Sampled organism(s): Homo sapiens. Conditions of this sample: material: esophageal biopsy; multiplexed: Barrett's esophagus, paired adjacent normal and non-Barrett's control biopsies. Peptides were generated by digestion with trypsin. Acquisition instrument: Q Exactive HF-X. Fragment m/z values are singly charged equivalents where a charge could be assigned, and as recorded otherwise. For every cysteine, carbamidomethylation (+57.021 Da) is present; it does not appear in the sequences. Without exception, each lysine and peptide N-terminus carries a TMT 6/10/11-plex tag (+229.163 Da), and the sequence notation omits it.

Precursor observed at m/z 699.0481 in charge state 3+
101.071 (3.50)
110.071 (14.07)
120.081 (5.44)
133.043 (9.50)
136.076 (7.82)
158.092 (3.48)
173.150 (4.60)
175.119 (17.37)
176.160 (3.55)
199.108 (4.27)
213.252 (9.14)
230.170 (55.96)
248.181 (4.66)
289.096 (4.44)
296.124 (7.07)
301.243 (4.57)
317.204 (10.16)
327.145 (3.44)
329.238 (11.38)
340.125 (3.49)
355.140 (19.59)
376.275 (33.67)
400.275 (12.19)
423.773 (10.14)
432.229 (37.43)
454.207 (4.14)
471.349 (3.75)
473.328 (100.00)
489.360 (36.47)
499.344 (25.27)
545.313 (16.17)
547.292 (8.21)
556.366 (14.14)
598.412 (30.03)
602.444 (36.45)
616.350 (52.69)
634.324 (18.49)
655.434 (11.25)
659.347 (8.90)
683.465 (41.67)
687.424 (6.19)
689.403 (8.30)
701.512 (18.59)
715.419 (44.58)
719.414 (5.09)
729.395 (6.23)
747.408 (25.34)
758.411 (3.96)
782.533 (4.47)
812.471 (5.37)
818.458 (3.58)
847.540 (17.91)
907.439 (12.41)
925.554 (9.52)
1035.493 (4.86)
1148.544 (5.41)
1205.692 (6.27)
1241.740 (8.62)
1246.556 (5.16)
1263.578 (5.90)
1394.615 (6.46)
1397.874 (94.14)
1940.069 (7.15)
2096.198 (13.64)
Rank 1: TSESLCQNNMVILK
Estimated confidence: 0.99
PTMs: only the fixed ones
Formula: C83[13C]8H157N21[15N]2O28S2
Calculated mass: 2094.1219 Da
Precursor mass error: +0.3 ppm
Matched intensity: 29%
Bond coverage: 10 of 13
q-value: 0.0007
Order taken from the database: T1-E3
Assigned peaks:
  376.275 y1
  489.360 y2
  602.444 y3
  701.512 y4
  547.292 b3
  634.324 b4
  747.408 b5
  907.439 b6
  1035.493 b7
  1263.578 b9
  1394.615 b10
  471.349 y2-H2O
  729.395 b5-H2O
  1246.556 b9-NH3
  719.414 a5
  101.071 immonium Q
  133.043 immonium C(cam)
  230.170 cleaved tag